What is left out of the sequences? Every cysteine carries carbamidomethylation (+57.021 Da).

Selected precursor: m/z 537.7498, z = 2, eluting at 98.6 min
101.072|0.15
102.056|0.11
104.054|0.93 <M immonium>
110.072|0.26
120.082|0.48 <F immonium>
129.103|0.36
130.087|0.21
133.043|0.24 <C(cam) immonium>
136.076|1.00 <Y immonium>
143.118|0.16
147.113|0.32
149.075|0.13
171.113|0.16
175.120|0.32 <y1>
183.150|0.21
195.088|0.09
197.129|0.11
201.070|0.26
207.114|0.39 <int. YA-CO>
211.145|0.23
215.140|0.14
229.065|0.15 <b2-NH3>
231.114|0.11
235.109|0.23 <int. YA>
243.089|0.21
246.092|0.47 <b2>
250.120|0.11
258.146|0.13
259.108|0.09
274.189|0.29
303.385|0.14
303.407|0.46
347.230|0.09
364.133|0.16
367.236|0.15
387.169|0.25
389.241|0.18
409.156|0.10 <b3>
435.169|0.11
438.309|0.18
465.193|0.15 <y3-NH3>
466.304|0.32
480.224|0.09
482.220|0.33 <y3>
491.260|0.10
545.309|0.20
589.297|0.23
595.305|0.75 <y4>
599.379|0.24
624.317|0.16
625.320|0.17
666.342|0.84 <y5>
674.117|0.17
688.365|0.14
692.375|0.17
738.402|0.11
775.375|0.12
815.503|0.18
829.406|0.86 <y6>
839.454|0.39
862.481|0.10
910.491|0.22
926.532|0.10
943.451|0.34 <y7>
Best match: MNYAICFR
Confidence in the match: 99%
Not ruled out: none close
Mods: only the fixed ones; Formula: C47H71N13O12S2; Error: +5.9 ppm; Explained intensity: 46%; Order not fixed by the main ion series: C6-F7

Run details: Sample organism: Drosophila melanogaster. Digested with trypsin. The experiment used HCD for fragmentation.